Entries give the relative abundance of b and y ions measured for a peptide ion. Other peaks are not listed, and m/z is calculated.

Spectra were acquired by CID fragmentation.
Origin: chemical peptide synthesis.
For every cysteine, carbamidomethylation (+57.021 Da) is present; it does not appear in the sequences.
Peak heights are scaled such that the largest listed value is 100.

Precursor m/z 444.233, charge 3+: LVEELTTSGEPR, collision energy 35
175.119 27 y1
201.111 13 y3++
213.160 85 b2
229.622 5 y4++
272.172 44 y2
273.138 11 y5++
323.661 7 y6++
342.202 4 b3
374.185 2 y7++
401.214 13 y3
430.727 15 y8++
458.236 18 y4
471.245 5 b4
495.249 4 y9++
545.268 19 y5
559.770 98 y10++
584.329 13 b5
609.304 4 y11++
646.315 4 y6
685.377 100 b6
747.363 1 y7
786.424 3 b7

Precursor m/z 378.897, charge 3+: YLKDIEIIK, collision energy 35
130.602 8 y2++
147.113 18 y1
251.665 1 y4++
260.197 17 y2
260.642 17 b4++
277.155 13 b2
317.184 3 b5++
365.721 1 y6++
373.281 4 y3
381.705 6 b6++
405.250 1 b3
429.768 100 y7++
438.247 3 b7++
486.310 45 y8++
494.789 1 b8++
502.324 21 y4
520.277 8 b4
615.408 2 y5
633.361 8 b5
730.435 5 y6
762.403 8 b6
858.529 1 y7
875.487 3 b7
971.614 1 y8
988.571 1 b8

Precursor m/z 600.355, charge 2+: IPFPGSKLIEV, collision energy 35
211.144 15 b2
247.129 5 y2
301.200 1 y5++
344.716 1 y6++
358.213 26 b3
360.213 1 y3
364.211 1 b7++
373.226 1 y7++
420.753 2 b8++
421.753 19 y8++
455.265 3 b4
473.297 2 y4
477.295 7 b9++
495.287 54 y9++
512.287 3 b5
541.816 48 b10++
543.813 64 y10++
688.424 1 y6
727.414 4 b7
745.445 8 y7
840.498 8 b8
842.498 100 y8
953.582 35 b9
989.567 24 y9
1082.625 5 b10
1086.619 4 y10

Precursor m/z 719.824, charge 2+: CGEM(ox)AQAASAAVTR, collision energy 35
218.059 2 b2
276.167 25 y2
338.193 1 y7++
347.102 21 b3
375.235 25 y3
446.272 40 y4
473.259 1 y10++
494.137 21 b4
517.309 31 y5
546.777 6 y11++
565.174 21 b5
604.341 78 y6
611.298 7 y12++
639.809 2 y13++
675.378 90 y7
693.233 37 b6
746.416 100 y8
764.270 20 b7
835.307 30 b8
874.474 60 y9
922.339 9 b9
945.511 41 y10
993.376 13 b10
1064.414 17 b11
1092.547 24 y11
1163.482 20 b12
1221.589 2 y12
1264.530 6 b13
1278.611 1 y13